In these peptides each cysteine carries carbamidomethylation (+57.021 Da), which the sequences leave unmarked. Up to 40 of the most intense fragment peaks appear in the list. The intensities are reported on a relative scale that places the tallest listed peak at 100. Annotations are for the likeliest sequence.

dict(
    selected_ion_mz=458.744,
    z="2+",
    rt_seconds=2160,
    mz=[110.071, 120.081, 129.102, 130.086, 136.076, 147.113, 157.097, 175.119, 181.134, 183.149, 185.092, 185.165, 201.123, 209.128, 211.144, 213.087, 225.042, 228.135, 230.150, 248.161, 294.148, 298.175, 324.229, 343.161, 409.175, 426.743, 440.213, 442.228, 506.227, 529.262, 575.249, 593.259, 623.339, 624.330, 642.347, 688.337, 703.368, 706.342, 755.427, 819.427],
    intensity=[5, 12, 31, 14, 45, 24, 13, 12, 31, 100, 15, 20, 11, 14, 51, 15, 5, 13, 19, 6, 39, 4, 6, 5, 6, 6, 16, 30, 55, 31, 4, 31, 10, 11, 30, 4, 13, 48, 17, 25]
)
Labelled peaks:
mz,ion
147.113,y1
294.148,y2
409.175,y3
506.227,y4
593.259,y5
706.342,y6
819.427,y7
211.144,b2
324.229,b3
623.339,b6
129.102,y1-H2O
130.086,y1-NH3
230.150,y2-CH4SO
442.228,y4-CH4SO
529.262,y5-CH4SO
575.249,y5-H2O
642.347,y6-CH4SO
688.337,y6-H2O
755.427,y7-CH4SO
183.149,a2
426.743,prec-CH4SO++
157.097,int SP-CO
185.092,int SP
201.123,int LS
213.087,int PD
298.175,int LSP
Candidate sequences:
  PLLSPDM[Oxidation]K (99%)
Mods: oxidation on M7 | Explained intensity: 76% | Bonds covered: 7 of 7 | Measured neutral mass: 915.473 Da

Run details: This sample is of Homo sapiens origin. Ion dissociation was performed by HCD.